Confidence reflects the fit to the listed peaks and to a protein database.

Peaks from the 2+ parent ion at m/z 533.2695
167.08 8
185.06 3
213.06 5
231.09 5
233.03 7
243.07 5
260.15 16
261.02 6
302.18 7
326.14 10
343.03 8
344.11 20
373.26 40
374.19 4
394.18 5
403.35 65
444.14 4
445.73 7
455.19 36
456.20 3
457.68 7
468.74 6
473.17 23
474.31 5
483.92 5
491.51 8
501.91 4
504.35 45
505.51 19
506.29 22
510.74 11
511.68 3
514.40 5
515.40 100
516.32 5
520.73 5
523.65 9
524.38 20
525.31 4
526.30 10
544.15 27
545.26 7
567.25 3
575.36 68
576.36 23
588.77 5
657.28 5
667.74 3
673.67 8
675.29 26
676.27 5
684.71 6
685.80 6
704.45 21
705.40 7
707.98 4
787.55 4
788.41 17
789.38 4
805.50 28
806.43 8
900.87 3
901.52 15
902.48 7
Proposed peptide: EMTEAMLLK (confidence 0.99)
Precursor error: -0.1 ppm
From protein: Uncharacterized protein (Tb11.01.2620, Q383J4)
Location: 48-56
Organism: Trypanosoma brucei
Neutral mass: 1064.524 Da
Stretches of unproven order: L8-K9
Interpreted peaks: 260.15 [y2+] | 373.26 [y3+] | 504.35 [y4+] | 575.36 [y5+] | 704.45 [y6+] | 805.50 [y7+] | 403.35 [y7++] | 468.74 [y8++] | 787.55 [y7-H2O+] | 243.07 [b2-H2O+] | 344.11 [b3-H2O+] | 473.17 [b4-H2O+] | 544.15 [b5-H2O+] | 675.29 [b6-H2O+] | 901.52 [b8-H2O+] | 233.03 [a2+] | 788.41 [b7-H2O+ or y7-NH3+] | 524.38 [p-H2O++] | 374.19 [y3+ isotope] | 474.31 [b4-H2O+ isotope] | 505.51 [y4+ isotope] | 545.26 [b5-H2O+ isotope] | 576.36 [y5+ isotope] | 676.27 [b6-H2O+ isotope] | 705.40 [y6+ isotope] | 902.48 [b8-H2O+ isotope]

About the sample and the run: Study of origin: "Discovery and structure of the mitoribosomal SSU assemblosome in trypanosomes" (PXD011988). Source species: Trypanosoma brucei brucei TREU927. Affinity-purified small subunit assembly intermediate of the Trypanosoma brucei mitochondrial ribosome was analysed by LC-MS/MS to inventory mitoribosomal proteins and maturation factors. The inventory supported a cryo-EM structure. No comparison groups are designed. Recorded for this sample: strain: TREU927; material: affinity-purified mitoribosomal small subunit assembly intermediate. Proteolytic enzyme: trypsin. Instrument | LTQ Orbitrap Elite. Fragment tolerance: 0.5 m/z.